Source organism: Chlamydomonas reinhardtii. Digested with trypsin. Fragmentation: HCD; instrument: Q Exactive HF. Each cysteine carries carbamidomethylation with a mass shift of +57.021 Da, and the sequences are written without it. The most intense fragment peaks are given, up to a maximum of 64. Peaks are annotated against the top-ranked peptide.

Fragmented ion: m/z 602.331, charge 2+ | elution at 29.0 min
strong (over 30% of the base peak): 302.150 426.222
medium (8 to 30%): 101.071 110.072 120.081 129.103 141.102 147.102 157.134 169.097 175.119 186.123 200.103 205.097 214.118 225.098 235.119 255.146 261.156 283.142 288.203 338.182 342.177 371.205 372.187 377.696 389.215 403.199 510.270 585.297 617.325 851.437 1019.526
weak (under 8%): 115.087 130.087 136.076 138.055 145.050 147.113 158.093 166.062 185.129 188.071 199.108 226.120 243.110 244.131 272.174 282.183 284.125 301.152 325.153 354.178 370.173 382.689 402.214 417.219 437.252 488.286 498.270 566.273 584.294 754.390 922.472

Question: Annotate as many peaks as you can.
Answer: 175.119 [y1], 288.203 [y2], 488.286 [y4], 617.325 [y5], 754.390 [y6], 377.696 [y6^2], 851.437 [y7], 426.222 [y7^2], 922.472 [y8], 1019.526 [y9], 510.270 [y9^2], 185.129 [b2], 282.183 [b3], 158.093 [y1-17], 417.219 [y7-18^2], 157.134 [a2], 110.072 [imm. H]

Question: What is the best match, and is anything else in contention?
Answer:
1. ALPAPHEAELR (99%)

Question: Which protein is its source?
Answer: MYND-type domain-containing protein (CHLRE_02g087000v5, A0A2K3E0Z5), residues 1829 to 1839.